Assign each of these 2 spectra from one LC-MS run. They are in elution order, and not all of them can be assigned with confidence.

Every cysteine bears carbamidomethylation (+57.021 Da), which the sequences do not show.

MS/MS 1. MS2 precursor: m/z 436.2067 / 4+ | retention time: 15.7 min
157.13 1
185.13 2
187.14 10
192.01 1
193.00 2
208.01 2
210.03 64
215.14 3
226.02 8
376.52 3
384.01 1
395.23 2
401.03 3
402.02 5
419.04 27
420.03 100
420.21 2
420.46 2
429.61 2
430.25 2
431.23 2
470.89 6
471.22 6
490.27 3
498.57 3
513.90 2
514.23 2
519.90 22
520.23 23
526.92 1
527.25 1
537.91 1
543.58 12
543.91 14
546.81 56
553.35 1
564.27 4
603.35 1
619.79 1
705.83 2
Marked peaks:
  564.27 y9^2
  376.52 y9^3
  705.83 y12^2 +GPE
  470.89 y12^3
  519.90 y13^3 +M(+15.99)
  543.58 y14^3 +A
  185.13 b2 +LA
  619.79 y10-18^2
  157.13 a2
  420.21 precursor-64^4
  420.46 precursor-64^4 M+1
  471.22 y12^3 M+1
  520.23 y13^3 M+1
  543.91 y14^3 M+1
Matches:
- LAM(+15.99)GPESCKKCPKGY [0.35]
- something else [0.65]

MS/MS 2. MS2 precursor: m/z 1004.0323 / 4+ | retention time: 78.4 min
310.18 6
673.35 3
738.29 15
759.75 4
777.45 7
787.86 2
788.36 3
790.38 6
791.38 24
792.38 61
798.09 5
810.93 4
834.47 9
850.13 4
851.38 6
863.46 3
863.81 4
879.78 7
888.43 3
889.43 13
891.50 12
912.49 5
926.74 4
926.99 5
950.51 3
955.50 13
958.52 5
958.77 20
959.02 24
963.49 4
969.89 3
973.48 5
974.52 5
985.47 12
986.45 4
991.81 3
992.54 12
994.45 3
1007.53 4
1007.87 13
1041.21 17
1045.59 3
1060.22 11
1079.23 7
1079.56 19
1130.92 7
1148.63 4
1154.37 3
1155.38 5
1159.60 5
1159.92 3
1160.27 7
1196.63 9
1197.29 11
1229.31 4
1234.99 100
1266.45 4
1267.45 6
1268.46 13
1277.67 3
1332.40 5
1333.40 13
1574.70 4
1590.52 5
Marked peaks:
  310.18 y2 +KY
  777.45 y7
  834.47 y8 +G
  891.50 y9 +G
  992.54 y10 +T
  1148.63 y12 +GV
  1277.67 y13 +E
  810.93 y16^2 +PVF
  759.75 b21^3
  1196.63 b22^2 +D
  798.09 b22^3
  863.46 b24^3 +PV
  912.49 b25^3 +F
  955.50 b26^3 +E
  974.52 b27^3 +G
  1007.53 b28^3 +V
  1041.21 b29^3 +T
  1060.22 b30^3 +G
  1079.23 b31^3 +G
  1159.60 b34^3 +PGS
  1197.29 b35^3 +L
  1234.99 b36^3 +I
  1007.87 b28^3 M+1
  1079.56 b31^3 M+1
Matches:
- ITGQRKDQSPGTRTEVPVVQVDPVFEGVTGGPGSLIKY via the M+1 peak [0.85]
- something else [0.15]
Mods: none

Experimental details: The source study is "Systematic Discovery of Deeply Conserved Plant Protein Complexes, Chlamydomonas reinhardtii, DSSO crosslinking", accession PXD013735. Origin (species): Chlamydomonas reinhardtii. Experimental condition: run type: fraction series; strain: UTEX 90; material: whole-cell native extract; treatment: DSSO crosslinking (0.5 mM, 1 hour); extract: size exclusion chromatography fraction of native extract; fraction: SEC fraction 14. Proteolysis: chymotrypsin. Instrument: Orbitrap Fusion Lumos, CID.